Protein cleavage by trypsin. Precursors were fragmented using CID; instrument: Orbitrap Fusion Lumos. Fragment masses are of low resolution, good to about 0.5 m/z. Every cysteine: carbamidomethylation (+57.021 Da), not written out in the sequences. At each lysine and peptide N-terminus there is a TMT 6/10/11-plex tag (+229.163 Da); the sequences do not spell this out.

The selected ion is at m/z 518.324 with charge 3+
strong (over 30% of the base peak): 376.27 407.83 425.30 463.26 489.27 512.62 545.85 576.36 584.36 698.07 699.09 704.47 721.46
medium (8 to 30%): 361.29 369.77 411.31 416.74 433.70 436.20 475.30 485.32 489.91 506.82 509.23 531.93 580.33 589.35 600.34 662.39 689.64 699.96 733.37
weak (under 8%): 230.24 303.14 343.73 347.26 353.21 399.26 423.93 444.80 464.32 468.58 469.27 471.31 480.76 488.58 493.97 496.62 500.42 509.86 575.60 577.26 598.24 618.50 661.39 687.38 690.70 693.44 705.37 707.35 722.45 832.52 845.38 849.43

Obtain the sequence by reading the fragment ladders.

Converting the precursor at m/z 518.324 (3+) to neutral mass gives 1551.950 Da.

y-ion ladder, read starting at the C-terminus, from H2O plus a proton (19.018):
y1 376.27: +357.25 = K(+229.16)
y2 463.26: +86.99 = S
y3 576.36: +113.10 = L/I
y4 704.47: +128.11 = Q
y5 832.52: +128.05 = Q
Going from the last y ion to the whole peptide (MH+): 720.44 = an unassigned stretch

b-ion series, N-terminus onward, starting at 1.007 (a proton):
b2 471.31: +470.30 = a gap that fits L/I + Q, after taking off the terminal +229.16 (order open)
b3 584.36: +113.05 = L/I
b4 721.46: +137.10 = H
b5 849.43: +127.97 = Q

So far the sequence reads [470.30 Da]LHQQLSK, with masses in place of the unread parts. I and L are not distinguished.

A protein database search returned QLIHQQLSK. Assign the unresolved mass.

- (+229.16)-QL: calculated 470.306, observed 470.30
Total: 1551.950 Da calculated, 1551.950 Da from the precursor.

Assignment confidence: 0.99
Interpreted peaks: 376.27: y1, 463.26: y2, 576.36: y3, 704.47: y4, 832.52: y5, 485.32: y6++, 471.31: b2, 584.36: b3, 721.46: b4, 361.29: b4++, 849.43: b5, 425.30: b5++, 489.27: b6++, 545.85: b7++, 687.38: y4-NH3, 580.33: b8-H2O++, 589.35: b8++ or y8-H2O++, 512.62: parent-H2O+++, 464.32: y2 isotope, 577.26: y3 isotope, 705.37: y4 isotope, 722.45: b4 isotope